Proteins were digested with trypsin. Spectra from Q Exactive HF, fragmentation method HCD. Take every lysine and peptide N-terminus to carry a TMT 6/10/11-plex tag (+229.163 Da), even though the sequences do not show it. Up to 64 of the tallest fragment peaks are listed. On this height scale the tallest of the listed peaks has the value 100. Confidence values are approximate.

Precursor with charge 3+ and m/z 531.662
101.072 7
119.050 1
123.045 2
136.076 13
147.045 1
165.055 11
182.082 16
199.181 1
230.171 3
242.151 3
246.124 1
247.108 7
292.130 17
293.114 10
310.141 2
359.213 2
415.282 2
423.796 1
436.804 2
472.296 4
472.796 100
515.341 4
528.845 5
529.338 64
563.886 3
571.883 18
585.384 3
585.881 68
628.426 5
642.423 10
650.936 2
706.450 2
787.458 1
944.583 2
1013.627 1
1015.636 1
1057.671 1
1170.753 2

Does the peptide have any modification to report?
Negative.

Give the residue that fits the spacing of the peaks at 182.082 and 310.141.
Subtraction gives 128.059, which matches the residue mass of glutamine (Q) (128.059).

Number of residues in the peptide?
9 amino acid residues.

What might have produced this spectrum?
EIKDILIQY
Conf.: very strong
Next best: none found

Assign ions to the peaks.
b4^2 at 472.796; b6^2 at 585.881; b5^2 at 529.338; y2-H2O at 292.130; y1 at 182.082; Y immonium at 136.076; b7^2 at 642.423; y2-NH3 at 293.114; Q immonium at 101.072; b2 at 472.296; tag ion at 230.171; int IQ at 242.151; b1 at 359.213; y2 at 310.141; b3^2 at 415.282; b8^2 at 706.450; b4 at 944.583; b6 at 1170.753; b5 at 1057.671

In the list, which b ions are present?
b1, b2, b3, b4, b5, b6, b7 and b8.

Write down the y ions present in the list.
y1 and y2.

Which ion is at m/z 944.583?
Ion: b4. m/z: 944.583. Corresponds to the first 4 residues (EIKD), charge 1+.

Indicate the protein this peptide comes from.
Small ribosomal subunit protein uS9 (RPS16, P62249), residues 107 to 115.